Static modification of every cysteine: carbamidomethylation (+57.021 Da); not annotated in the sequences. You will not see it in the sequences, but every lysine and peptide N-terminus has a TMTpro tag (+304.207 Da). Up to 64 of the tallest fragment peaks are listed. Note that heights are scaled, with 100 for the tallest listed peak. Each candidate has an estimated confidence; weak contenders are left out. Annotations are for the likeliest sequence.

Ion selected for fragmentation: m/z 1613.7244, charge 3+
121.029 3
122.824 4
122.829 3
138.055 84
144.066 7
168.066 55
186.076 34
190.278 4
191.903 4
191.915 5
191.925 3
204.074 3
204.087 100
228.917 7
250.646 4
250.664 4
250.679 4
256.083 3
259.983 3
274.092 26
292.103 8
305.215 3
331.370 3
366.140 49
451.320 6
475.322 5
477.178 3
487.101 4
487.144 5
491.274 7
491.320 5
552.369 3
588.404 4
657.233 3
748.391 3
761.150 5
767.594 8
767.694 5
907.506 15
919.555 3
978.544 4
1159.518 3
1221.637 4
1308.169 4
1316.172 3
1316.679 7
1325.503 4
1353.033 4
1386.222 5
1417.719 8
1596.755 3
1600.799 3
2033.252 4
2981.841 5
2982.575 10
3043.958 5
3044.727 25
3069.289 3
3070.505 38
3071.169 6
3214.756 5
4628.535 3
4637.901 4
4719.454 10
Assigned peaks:
204.087: HexNAc oxonium
138.055: HexNAc fragment oxonium
168.066: HexNAc-2H2O oxonium
366.140: HexHexNAc oxonium
186.076: HexNAc-H2O oxonium
274.092: NeuAc-H2O oxonium
907.506: y(5)
1417.719: Y1++
292.103: NeuAc oxonium
1316.679: Y0++ isotope
144.066: HexNAc fragment oxonium
451.320: y(1)
475.322: b(2)
978.544: y(6)
1221.637: y(8)
588.404: b(3)
919.555: b(6)
305.215: tag ion
1316.172: Y0++
552.369: y(2)
657.233: HexHexNAcNeuAc oxonium
Peptide: AVISMLNETM(ox)NEAPEETK carrying about 2206 Da of N-glycan of unsettled composition, taking the precursor as the M+2 isotope peak (90%)

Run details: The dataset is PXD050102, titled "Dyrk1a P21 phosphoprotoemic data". Species sampled: Mus musculus. Recorded for this sample: material: whole brain; time: postnatal day 21; extract: phosphopeptide immunoaffinity enrichment. Protease for the digest: trypsin. The fragmentation method was HCD, and the measurements were made on Orbitrap Fusion.